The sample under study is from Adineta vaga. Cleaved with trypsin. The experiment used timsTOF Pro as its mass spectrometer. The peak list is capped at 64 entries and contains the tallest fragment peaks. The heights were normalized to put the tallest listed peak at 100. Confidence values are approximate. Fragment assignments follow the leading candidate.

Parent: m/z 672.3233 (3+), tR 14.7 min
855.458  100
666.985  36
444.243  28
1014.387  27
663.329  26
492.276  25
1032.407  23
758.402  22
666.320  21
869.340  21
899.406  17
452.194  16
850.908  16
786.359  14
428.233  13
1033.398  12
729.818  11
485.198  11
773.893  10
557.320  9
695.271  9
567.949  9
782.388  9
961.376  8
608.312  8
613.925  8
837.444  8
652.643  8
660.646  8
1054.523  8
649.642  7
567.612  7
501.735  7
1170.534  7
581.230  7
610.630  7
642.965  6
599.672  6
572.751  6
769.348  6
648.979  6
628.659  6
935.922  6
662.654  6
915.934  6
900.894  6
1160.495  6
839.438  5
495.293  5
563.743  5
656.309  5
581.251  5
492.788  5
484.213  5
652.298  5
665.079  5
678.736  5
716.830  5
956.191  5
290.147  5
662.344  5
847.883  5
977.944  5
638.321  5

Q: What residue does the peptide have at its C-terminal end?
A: K (lysine).

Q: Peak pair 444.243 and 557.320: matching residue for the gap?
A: Taking the difference yields 113.077, in agreement with leucine or isoleucine (L/I), residue mass 113.084.

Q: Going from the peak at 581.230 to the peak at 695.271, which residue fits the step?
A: The spacing comes out at 114.041. That corresponds to asparagine (N), residue mass 114.043.

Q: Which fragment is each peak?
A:
m/z 444.243: y4
m/z 557.320: y5 +I
m/z 758.402: y7 +SN
m/z 855.458: y8 +P
m/z 428.233: y8++
m/z 492.276: y9++ +K
m/z 782.388: y14++
m/z 850.908: y15++ +H
m/z 567.612: y15+++
m/z 610.630: y16+++ +E
m/z 452.194: b4
m/z 581.230: b5 +E
m/z 695.271: b6 +N
m/z 869.340: b8 +SS
m/z 1032.407: b9 +Y
m/z 1160.495: b10 +K
m/z 729.818: b13++ +PSN
m/z 786.359: b14++ +I
m/z 899.406: b16++ +PE
m/z 837.444: y8-H2O
m/z 608.312: y11-H2O++
m/z 1014.387: b9-H2O
m/z 666.320: prec-H2O+++
m/z 567.949: y15+++ isotope

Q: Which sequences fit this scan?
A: ANEHENSSYKPSNIPEAK (99%)